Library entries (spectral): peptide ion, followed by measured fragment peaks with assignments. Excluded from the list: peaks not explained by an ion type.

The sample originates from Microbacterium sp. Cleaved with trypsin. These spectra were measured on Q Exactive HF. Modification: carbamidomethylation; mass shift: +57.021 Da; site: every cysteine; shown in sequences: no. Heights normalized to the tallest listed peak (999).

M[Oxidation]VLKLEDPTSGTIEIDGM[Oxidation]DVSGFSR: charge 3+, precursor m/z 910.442
219.115	448	a_2
247.112	308	b_2
262.151	438	y_2
360.196	361	b_3
466.245	291	y_4
553.273	746	y_5
767.369	267	y_7
845.451	293	b_7
907.426	504	y_9-64
971.424	328	y_9
1022.461	286	y_10-64
1086.458	999	y_10
1199.547	333	y_11
1270.636	301	b_12-18
1288.650	299	b_12
1328.598	440	y_12
Chance of being right: 0.99

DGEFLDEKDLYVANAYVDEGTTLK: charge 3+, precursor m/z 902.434
186.088	196	int AN
302.099	567	b_3
449.171	157	b_4
648.358	163	y_6
763.383	503	y_7
862.444	688	y_8
1025.519	999	y_9
1049.423	150	b_9
1096.541	225	y_10
1162.523	219	b_10
1210.589	421	y_11
1281.635	194	y_12
1325.600	200	b_11
Chance of being right: 0.99

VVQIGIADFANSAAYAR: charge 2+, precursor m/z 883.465
136.076	422	Imm-Y
171.149	482	a_2
175.119	350	y_1
199.144	338	b_2
242.152	173	int GIA
246.157	79	y_2
327.203	999	b_3
823.404	172	y_8
970.479	194	y_9
1085.496	223	y_10
1156.542	396	y_11
1269.640	79	y_12
1326.647	432	y_13
1439.709	81	y_14
Chance of being right: 0.99